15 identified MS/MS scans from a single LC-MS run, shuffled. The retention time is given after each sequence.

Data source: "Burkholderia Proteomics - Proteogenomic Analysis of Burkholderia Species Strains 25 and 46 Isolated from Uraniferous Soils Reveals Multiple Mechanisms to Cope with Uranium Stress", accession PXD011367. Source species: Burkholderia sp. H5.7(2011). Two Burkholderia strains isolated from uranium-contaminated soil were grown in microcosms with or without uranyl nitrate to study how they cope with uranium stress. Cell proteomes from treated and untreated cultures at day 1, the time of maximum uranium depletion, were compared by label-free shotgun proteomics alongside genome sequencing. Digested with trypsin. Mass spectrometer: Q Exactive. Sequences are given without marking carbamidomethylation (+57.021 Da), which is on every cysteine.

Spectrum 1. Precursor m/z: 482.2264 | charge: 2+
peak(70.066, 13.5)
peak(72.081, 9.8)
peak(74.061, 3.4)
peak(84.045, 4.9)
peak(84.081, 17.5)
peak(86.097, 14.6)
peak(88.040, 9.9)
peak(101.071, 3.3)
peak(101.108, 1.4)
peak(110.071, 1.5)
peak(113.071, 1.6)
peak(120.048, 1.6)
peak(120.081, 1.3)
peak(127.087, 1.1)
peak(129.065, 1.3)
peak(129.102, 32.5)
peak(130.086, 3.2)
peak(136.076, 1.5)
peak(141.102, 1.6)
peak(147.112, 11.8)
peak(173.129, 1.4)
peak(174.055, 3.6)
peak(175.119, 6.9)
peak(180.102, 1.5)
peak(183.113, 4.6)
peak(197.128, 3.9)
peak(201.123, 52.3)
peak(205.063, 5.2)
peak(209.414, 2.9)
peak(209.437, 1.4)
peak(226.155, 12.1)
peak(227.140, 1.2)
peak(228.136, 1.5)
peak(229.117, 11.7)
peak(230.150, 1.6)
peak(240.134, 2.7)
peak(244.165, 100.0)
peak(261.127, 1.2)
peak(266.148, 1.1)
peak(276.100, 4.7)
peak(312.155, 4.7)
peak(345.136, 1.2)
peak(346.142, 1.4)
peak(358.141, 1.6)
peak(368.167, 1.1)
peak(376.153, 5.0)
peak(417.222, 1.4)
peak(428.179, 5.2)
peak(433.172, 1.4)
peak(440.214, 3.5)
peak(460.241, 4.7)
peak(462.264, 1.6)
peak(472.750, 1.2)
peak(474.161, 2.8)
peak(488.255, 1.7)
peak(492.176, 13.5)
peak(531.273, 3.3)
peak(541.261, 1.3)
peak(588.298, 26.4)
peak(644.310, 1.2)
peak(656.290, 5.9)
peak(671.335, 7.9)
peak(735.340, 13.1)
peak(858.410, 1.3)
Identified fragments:
147.112 y1
244.165 y2
460.241 y4
531.273 y5
588.298 y6
735.340 y7
368.167 y7++
229.117 b2
376.153 b3
433.172 b4
129.102 y1-H2O
130.086 y1-NH3
226.155 y2-H2O
227.140 y2-NH3
671.335 y7-CH4SO
312.155 b3-CH4SO
358.141 b3-H2O
440.214 b5-CH4SO
541.261 b6-CH4SO
656.290 b7-CH4SO
88.040 a1
201.123 a2
101.071 GA-CO internal
129.065 GA internal
205.063 M[Oxidation]G internal
261.127 LM[Oxidation] internal
276.100 M[Oxidation]GA internal
70.066 immonium P
74.061 immonium T
84.081 immonium K-NH3
86.097 immonium L/I
101.108 immonium K
Peptide matches: {"DLM[Oxidation]GATDPK": "99%"}
tR = 22.5 min

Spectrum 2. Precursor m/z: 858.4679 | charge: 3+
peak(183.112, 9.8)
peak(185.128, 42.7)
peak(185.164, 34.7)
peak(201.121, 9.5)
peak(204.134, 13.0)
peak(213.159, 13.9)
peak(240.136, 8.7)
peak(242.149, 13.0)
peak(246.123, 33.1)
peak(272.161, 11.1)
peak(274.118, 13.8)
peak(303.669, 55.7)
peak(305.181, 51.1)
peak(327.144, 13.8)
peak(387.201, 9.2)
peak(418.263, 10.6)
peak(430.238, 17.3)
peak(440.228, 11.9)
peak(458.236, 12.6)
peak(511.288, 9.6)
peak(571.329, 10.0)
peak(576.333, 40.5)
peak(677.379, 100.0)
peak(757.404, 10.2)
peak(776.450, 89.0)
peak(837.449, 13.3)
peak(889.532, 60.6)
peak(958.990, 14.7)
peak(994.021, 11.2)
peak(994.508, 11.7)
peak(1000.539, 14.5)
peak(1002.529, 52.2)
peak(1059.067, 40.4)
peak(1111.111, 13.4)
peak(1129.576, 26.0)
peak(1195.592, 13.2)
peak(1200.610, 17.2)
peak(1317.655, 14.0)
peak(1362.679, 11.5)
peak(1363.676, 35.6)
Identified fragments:
204.134 y2
305.181 y3
418.263 y4
576.333 y6
677.379 y7
776.450 y8
889.532 y9
837.449 y16++
185.128 b2
272.161 b3
458.236 b4
571.329 b5
201.121 y4-NH3++
440.228 b4-H2O
185.164 LV-CO internal
213.159 LV internal
246.123 SW-CO internal
274.118 SW internal
387.201 SWL internal
Peptide matches: {"LASWLSLEKALDNNELVTGTITGK": "99%"}
tR = 55.1 min

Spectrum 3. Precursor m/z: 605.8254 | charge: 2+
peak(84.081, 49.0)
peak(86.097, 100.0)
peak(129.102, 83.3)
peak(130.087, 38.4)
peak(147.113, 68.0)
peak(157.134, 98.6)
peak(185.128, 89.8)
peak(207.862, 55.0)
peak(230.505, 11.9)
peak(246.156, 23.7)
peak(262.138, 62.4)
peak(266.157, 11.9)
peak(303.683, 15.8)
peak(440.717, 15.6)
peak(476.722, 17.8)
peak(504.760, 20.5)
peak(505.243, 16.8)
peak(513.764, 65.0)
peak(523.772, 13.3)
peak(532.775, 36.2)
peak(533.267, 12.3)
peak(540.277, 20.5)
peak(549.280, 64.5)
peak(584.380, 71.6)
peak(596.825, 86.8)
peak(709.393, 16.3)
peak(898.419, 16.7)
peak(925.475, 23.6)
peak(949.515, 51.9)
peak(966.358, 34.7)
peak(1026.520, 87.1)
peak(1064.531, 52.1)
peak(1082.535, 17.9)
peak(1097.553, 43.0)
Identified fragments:
147.113 y1
262.138 y2
709.393 y5
925.475 y7
1026.520 y8
513.764 y8++
1097.553 y9
549.280 y9++
185.128 b2
949.515 b8
1064.531 b9
532.775 b9++
129.102 y1-H2O
130.087 y1-NH3
504.760 y8-H2O++
505.243 y8-NH3++
540.277 y9-H2O++
523.772 b9-H2O++
157.134 a2
596.825 p-H2O++
84.081 immonium K-NH3
86.097 immonium L/I
Peptide matches: {"LATTDRYKDK": "99%"}
tR = 18.8 min

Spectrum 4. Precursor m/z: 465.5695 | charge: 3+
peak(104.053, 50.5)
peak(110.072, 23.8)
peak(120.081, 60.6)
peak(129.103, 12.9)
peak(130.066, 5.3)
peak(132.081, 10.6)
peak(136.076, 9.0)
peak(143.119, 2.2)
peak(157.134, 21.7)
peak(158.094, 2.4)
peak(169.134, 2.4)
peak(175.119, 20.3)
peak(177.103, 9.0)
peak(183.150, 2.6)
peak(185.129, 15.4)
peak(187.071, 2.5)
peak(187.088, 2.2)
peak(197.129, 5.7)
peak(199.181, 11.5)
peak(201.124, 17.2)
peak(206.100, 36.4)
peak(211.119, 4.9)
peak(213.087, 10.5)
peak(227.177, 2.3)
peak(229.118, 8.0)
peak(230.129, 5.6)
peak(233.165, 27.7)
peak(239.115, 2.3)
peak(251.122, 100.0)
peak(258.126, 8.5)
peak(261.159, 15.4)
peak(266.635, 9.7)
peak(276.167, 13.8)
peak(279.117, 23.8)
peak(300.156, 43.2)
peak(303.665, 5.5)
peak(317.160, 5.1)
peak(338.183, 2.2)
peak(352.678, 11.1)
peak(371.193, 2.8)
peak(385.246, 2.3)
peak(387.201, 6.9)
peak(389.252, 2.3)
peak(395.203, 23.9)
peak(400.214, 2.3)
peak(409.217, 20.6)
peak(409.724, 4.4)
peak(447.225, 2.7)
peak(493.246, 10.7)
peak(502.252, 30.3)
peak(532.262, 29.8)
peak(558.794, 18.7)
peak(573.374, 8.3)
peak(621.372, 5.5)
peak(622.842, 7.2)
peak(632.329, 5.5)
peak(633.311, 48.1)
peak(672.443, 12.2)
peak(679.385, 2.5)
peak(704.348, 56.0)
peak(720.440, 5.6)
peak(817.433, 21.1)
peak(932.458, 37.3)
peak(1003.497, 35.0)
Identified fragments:
175.119 y1
338.183 y2
395.203 y3
532.262 y4
266.635 y4++
633.311 y5
317.160 y5++
704.348 y6
352.678 y6++
817.433 y7
409.217 y7++
932.458 y8
1003.497 y9
502.252 y9++
558.794 y10++
632.329 y11++
279.117 b2
158.094 y1-NH3
400.214 y7-H2O++
493.246 y9-H2O++
251.122 a2
157.134 LA-CO internal
185.129 LA internal
187.071 AD internal
201.124 DL-CO internal
211.119 TH-CO internal
229.118 DL internal
233.165 FL-CO internal
239.115 TH internal
261.159 FL internal
300.156 LAD internal
371.193 ADLA internal
447.225 FLAD internal
104.053 immonium M
110.072 immonium H
120.081 immonium F
136.076 immonium Y
Peptide matches: {"MFLADLATHGYR": "99%"}
tR = 41.4 min

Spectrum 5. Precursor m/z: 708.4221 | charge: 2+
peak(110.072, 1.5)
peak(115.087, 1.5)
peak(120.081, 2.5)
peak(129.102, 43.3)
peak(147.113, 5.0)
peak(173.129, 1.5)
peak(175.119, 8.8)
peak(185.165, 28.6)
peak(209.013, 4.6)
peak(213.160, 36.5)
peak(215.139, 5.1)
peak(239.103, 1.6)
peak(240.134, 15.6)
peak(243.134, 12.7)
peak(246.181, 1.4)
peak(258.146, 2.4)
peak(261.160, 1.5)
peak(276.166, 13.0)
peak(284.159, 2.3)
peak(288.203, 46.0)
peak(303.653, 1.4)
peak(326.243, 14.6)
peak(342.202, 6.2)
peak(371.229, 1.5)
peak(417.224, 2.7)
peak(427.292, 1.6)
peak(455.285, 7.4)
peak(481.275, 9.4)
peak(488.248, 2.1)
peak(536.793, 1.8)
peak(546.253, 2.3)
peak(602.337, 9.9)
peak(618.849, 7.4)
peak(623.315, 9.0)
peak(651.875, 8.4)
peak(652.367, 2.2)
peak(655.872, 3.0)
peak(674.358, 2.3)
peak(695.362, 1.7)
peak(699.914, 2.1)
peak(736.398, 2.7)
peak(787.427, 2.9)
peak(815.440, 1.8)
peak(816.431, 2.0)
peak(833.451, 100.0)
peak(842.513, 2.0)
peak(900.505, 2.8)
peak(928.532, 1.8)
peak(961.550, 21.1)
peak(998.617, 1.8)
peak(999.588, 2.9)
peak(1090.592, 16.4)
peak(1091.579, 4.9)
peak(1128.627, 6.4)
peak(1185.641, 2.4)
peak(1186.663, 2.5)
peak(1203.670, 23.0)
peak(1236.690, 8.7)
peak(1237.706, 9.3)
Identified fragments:
175.119 y1
288.203 y2
623.315 y5
736.398 y6
833.451 y7
417.224 y7++
961.550 y8
481.275 y8++
1090.592 y9
1203.670 y10
602.337 y10++
651.875 y11++
213.160 b2
326.243 b3
455.285 b4
1128.627 b10
815.440 y7-H2O
816.431 y7-NH3
536.793 y9-H2O++
185.165 a2
427.292 a4
215.139 LE-CO internal
240.134 EK-H2O internal
243.134 LE internal
258.146 EK internal
342.202 VLE internal
371.229 LEK internal
546.253 PLGYD internal
Peptide matches: {"IVLEKPLGYDLR": "99%"}
tR = 38.4 min

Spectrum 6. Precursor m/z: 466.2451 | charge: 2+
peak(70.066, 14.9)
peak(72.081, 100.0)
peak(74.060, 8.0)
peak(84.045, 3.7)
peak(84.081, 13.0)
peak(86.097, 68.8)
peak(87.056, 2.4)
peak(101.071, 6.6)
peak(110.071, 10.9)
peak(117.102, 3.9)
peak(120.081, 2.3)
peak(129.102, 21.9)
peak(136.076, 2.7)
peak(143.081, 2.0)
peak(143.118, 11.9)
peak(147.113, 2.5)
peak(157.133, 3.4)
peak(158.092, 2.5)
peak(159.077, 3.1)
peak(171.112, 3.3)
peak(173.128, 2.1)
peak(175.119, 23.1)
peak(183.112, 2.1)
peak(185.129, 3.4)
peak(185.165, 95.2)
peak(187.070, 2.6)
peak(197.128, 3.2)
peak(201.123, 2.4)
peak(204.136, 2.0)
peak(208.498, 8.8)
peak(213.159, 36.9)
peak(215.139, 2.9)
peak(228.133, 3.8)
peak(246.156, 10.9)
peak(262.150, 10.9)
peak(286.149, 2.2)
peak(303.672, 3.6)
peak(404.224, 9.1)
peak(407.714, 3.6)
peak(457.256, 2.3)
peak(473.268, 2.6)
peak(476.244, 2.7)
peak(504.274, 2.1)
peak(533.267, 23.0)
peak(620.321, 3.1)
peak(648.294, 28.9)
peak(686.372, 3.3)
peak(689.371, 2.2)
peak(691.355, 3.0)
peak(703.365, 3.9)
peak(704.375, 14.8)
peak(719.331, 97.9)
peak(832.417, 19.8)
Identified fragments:
175.119 y1
404.224 y3
533.267 y4
648.294 y5
719.331 y6
832.417 y7
213.159 b2
158.092 y1-NH3
286.149 y2-NH3
185.165 a2
157.133 LA-CO internal
159.077 AD-CO internal
185.129 LA internal
187.070 AD internal
72.081 immonium V
74.060 immonium T
84.045 immonium E-H2O
86.097 immonium L/I
101.071 immonium Q
Peptide matches: {"VLADETQR": "99%"}
tR = 20.9 min

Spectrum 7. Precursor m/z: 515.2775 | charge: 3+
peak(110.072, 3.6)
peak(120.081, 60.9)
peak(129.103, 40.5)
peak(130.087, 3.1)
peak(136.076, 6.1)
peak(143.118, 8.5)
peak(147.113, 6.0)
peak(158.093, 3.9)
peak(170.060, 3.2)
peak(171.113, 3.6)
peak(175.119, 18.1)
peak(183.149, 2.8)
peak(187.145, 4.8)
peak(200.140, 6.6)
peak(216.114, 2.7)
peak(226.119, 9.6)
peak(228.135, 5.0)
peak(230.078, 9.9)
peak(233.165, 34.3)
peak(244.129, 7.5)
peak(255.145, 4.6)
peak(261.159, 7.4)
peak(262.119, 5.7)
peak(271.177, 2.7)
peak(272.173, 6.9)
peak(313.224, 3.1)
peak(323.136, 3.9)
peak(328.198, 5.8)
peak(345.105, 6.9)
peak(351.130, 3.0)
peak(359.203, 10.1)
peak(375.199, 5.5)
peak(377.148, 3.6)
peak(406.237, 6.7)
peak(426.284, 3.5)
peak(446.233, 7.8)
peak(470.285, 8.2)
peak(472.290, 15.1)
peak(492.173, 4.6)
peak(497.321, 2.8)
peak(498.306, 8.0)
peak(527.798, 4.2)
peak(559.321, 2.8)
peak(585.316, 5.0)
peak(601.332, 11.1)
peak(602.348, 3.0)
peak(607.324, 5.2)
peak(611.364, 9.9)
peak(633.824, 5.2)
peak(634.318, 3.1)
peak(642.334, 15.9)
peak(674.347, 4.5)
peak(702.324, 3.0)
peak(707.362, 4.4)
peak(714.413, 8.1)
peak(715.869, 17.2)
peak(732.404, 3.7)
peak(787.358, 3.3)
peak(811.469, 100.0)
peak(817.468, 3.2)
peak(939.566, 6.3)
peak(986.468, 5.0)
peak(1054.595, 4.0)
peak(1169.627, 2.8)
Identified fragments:
175.119 y1
272.173 y2
359.203 y3
472.290 y4
601.332 y5
714.413 y6
811.469 y7
406.237 y7++
939.566 y8
470.285 y8++
1054.595 y9
527.798 y9++
1169.627 y10
585.316 y10++
642.334 y11++
715.869 y12++
261.159 b2
375.199 b3
158.093 y1-NH3
255.145 y2-NH3
228.135 y4-NH3++
633.824 y11-NH3++
707.362 y12-NH3++
233.165 a2
230.078 ND internal
244.129 DK internal
262.119 FN internal
345.105 NDD internal
377.148 FND internal
492.173 FNDD internal
120.081 immonium F
Peptide matches: {"IFNDDKPLELSPR": "99%"}
tR = 35.9 min

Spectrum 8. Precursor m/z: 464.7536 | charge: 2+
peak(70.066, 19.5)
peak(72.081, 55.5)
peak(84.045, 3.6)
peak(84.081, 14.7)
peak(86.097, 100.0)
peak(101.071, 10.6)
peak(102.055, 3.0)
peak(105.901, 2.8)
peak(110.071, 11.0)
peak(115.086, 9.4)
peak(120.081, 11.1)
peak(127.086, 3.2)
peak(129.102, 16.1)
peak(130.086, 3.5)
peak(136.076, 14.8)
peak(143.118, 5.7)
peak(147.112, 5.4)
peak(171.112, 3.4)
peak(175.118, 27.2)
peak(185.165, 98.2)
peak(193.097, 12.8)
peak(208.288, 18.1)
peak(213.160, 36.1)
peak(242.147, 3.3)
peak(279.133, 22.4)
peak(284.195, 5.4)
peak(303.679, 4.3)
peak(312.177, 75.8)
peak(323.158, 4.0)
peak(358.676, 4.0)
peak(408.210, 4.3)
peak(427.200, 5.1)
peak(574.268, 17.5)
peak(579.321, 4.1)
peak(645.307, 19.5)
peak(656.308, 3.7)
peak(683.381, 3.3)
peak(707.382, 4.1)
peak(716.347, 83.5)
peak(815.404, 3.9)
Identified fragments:
175.118 y1
312.177 y2
427.200 y3
574.268 y4
645.307 y5
323.158 y5++
716.347 y6
358.676 y6++
815.404 y7
408.210 y7++
213.160 b2
284.195 b3
185.165 a2
143.118 VA-CO internal
171.112 VA internal
242.147 VAA internal
72.081 immonium V
86.097 immonium L/I
110.071 immonium H
120.081 immonium F
Peptide matches: {"LVAAFDHR": "99%"}
tR = 27.4 min

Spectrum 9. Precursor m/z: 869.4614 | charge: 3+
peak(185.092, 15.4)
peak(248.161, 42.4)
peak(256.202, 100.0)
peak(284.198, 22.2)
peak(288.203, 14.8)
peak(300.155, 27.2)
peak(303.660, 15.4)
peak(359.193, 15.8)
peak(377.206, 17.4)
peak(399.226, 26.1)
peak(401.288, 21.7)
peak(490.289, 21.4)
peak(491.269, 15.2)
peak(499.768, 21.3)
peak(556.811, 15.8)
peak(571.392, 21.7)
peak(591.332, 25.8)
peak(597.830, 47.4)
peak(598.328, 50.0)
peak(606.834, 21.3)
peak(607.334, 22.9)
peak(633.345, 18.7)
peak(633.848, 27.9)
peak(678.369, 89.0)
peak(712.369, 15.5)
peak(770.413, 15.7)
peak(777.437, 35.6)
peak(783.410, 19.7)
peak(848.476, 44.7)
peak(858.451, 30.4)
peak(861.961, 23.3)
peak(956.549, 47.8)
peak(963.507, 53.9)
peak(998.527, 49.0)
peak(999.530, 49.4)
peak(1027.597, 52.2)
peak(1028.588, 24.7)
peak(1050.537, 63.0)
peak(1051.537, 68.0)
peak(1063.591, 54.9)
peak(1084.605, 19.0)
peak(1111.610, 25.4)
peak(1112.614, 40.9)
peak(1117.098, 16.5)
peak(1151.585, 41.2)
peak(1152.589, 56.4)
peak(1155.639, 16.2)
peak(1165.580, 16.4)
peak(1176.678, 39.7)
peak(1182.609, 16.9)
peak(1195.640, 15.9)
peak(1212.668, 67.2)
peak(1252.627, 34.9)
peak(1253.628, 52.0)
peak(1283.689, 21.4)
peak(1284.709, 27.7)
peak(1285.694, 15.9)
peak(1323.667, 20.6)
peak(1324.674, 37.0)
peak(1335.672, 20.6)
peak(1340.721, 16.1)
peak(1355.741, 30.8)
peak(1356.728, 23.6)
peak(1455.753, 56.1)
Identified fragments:
248.161 y2
377.206 y3
490.289 y4
591.332 y5
678.369 y6
777.437 y7
848.476 y8
963.507 y9
1050.537 y10
1151.585 y11
1252.627 y12
1323.667 y13
300.155 b3
998.527 b9
499.768 b9++
1111.610 b10
1212.668 b11
606.834 b11++
1283.689 b12
359.193 y3-H2O
1195.640 b11-NH3
597.830 b11-H2O++
598.328 b11-NH3++
633.345 b12-H2O++
633.848 b12-NH3++
770.413 b15-NH3++
607.334 b11++ M+1
999.530 b9 M+1
1051.537 y10 M+1
1152.589 y11 M+1
1253.628 y12 M+1
Peptide matches: {"LGEIARETQLTAATTSDAVSTLETK": "99%"}
tR = 44.6 min

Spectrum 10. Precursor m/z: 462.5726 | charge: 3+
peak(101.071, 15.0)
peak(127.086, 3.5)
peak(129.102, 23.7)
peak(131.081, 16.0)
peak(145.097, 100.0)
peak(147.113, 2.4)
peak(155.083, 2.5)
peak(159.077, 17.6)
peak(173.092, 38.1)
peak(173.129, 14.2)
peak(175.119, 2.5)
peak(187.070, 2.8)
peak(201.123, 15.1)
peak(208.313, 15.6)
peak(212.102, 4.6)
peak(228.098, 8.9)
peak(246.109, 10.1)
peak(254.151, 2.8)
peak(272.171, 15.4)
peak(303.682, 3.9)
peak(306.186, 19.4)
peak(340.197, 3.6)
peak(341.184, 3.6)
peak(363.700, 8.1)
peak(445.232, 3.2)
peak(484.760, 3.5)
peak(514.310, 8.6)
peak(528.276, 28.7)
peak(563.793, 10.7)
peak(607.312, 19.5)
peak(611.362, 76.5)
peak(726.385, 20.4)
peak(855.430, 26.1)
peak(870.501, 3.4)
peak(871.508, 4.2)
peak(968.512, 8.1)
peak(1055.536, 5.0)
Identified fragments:
175.119 y1
272.171 y2
514.310 y4
611.362 y5
306.186 y5++
726.385 y6
363.700 y6++
855.430 y7
968.512 y8
484.760 y8++
1055.536 y9
528.276 y9++
563.793 y10++
607.312 y11++
173.092 b2
155.083 b2-H2O
145.097 a2
131.081 AS-CO internal
159.077 AS internal
173.129 SL-CO internal
201.123 SL internal
212.102 PN internal
228.098 SAS-H2O internal
246.109 SAS internal
340.197 PNK internal
Peptide matches: {"TASASLEDPNKPR": "99%"}
tR = 22.2 min

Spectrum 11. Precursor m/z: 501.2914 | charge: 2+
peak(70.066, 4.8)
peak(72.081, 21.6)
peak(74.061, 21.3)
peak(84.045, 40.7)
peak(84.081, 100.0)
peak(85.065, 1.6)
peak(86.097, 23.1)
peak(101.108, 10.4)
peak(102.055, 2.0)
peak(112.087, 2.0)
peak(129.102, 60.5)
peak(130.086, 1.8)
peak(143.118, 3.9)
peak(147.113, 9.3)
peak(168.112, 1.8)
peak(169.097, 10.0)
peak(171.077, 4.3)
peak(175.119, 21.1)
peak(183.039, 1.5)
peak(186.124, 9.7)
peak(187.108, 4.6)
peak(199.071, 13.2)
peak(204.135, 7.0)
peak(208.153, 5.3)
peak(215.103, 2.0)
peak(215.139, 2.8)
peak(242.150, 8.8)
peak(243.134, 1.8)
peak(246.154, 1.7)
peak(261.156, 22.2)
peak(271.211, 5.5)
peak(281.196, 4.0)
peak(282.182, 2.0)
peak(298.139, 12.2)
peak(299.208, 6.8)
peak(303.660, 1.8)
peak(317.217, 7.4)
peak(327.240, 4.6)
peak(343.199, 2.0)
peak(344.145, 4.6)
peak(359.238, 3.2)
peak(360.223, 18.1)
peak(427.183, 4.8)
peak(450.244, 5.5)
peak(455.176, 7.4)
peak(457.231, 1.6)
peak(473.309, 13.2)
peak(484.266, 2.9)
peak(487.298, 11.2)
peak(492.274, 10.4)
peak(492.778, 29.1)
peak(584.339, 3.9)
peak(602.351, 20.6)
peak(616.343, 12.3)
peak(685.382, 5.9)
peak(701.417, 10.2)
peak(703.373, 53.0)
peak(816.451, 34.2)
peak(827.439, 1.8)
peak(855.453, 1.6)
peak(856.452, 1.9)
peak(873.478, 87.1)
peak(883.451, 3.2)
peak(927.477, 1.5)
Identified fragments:
175.119 y1
246.154 y2
359.238 y3
487.298 y4
616.343 y5
703.373 y6
816.451 y7
873.478 y8
186.124 b2
299.208 b3
856.452 y8-NH3
168.112 b2-H2O
169.097 b2-NH3
281.196 b3-H2O
282.182 b3-NH3
101.108 a1
271.211 a3
492.778 p-NH3++
242.150 QL internal
84.045 immonium E-H2O
84.081 immonium K-NH3
86.097 immonium L/I
102.055 immonium E
112.087 immonium R-NH3
Peptide matches: {"KGISEQLAR": "99%"}
tR = 22.9 min

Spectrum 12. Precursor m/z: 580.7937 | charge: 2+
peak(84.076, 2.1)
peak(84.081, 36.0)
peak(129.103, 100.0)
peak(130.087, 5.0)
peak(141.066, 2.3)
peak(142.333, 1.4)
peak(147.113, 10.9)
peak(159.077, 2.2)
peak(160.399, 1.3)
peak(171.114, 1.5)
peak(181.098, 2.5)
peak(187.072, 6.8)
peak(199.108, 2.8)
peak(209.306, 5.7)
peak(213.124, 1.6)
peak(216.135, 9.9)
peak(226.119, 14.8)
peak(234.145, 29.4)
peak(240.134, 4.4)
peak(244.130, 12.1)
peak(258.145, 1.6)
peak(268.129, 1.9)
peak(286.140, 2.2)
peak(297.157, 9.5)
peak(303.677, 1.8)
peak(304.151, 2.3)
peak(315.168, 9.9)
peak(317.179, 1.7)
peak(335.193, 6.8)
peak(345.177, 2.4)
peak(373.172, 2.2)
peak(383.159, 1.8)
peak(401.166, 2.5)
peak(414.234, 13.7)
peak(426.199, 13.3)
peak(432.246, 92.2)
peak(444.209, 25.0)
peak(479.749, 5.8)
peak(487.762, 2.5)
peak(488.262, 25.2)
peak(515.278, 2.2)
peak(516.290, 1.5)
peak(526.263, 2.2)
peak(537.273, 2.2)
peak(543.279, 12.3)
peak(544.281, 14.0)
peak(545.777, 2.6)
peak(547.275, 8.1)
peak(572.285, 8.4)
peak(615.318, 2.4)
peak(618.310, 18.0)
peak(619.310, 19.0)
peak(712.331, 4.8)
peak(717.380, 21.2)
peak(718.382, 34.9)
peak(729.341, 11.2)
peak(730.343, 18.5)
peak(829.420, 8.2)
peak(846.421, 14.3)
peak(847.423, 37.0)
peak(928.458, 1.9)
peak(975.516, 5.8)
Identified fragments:
147.113 y1
234.145 y2
335.193 y3
432.246 y4
547.275 y5
618.310 y6
717.380 y7
846.421 y8
487.762 y9++
187.072 b2
315.168 b3
444.209 b4
543.279 b5
729.341 b7
129.103 y1-H2O
130.087 y1-NH3
216.135 y2-H2O
317.179 y3-H2O
414.234 y4-H2O
297.157 b3-H2O
426.199 b4-H2O
159.077 a2
572.285 p-NH3++
171.114 VA internal
181.098 PT-H2O internal
199.108 PT internal
240.134 KE-H2O internal
244.130 DK internal
258.145 KE internal
286.140 VAD internal
373.172 DKE internal
401.166 DPTS internal
84.081 immonium K-NH3
Peptide matches: {"ADKEVADPTSK": "99%"}
tR = 17.2 min

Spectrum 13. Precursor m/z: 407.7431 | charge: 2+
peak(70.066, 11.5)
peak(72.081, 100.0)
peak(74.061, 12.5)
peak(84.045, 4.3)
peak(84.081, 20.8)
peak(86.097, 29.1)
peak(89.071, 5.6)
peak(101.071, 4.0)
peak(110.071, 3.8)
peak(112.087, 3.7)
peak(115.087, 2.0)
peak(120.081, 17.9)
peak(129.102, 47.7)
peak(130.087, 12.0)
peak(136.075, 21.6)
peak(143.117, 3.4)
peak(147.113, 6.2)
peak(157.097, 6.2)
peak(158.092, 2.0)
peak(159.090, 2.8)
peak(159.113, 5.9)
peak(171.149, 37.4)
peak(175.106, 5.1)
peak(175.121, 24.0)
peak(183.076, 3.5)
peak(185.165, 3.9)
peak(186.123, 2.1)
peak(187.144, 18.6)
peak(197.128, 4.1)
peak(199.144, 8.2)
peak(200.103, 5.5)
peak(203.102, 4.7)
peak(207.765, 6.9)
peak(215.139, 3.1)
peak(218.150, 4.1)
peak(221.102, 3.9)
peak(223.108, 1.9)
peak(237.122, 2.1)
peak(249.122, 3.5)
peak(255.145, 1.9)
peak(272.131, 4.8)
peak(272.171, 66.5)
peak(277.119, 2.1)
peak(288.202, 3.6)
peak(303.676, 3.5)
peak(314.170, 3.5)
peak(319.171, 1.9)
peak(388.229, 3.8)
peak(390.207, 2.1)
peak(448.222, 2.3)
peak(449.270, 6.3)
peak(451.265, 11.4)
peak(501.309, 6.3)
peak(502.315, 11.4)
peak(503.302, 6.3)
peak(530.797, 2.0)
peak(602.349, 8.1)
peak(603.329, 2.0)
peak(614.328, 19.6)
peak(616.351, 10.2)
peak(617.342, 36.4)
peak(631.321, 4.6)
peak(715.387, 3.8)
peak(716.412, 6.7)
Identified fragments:
175.121 y1
388.229 y3
501.309 y4
616.351 y5
199.144 b2
314.170 b3
158.092 y1-NH3
272.131 y2-NH3
171.149 a2
72.081 immonium V
86.097 immonium L/I
112.087 immonium R-NH3
Peptide matches: {"VVDLVNR": "85%"}
tR = 27.1 min

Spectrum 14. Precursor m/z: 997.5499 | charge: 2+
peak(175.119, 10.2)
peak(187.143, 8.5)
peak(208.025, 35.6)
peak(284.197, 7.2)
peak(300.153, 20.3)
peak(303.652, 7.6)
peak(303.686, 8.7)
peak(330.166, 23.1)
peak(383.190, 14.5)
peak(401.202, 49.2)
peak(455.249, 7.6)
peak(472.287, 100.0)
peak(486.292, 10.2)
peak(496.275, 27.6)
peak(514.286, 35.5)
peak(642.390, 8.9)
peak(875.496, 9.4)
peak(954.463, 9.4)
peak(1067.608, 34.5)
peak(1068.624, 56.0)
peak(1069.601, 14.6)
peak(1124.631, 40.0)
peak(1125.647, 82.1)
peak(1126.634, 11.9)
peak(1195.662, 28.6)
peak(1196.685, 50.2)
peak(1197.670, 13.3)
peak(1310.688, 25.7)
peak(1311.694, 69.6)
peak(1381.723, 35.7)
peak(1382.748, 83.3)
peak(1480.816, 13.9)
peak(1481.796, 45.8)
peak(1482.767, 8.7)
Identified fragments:
175.119 y1
472.287 y4
642.390 y6
1067.608 y10
1124.631 y11
1195.662 y12
1310.688 y13
1381.723 y14
1480.816 y15
330.166 b3
401.202 b4
514.286 b5
383.190 b4-H2O
496.275 b5-H2O
187.143 a2
486.292 a5
284.197 ALV internal
300.153 LDA internal
Peptide matches: {"TLDALVADAGPITNGIPLSR": "99%"}
tR = 51.4 min

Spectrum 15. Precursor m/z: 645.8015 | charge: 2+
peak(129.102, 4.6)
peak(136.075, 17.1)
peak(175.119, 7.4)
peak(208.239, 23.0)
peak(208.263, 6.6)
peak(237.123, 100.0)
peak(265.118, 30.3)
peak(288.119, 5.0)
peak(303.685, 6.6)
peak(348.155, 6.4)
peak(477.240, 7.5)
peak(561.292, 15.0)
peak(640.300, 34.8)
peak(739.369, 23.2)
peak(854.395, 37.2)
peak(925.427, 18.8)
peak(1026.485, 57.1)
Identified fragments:
175.119 y1
477.240 y4
640.300 y5
739.369 y6
854.395 y7
925.427 y8
1026.485 y9
265.118 b2
348.155 b3-H2O
237.123 a2
288.119 TAD internal
136.075 immonium Y
Peptide matches: {"TYTADVYSNTR": "99%"}
tR = 28.0 min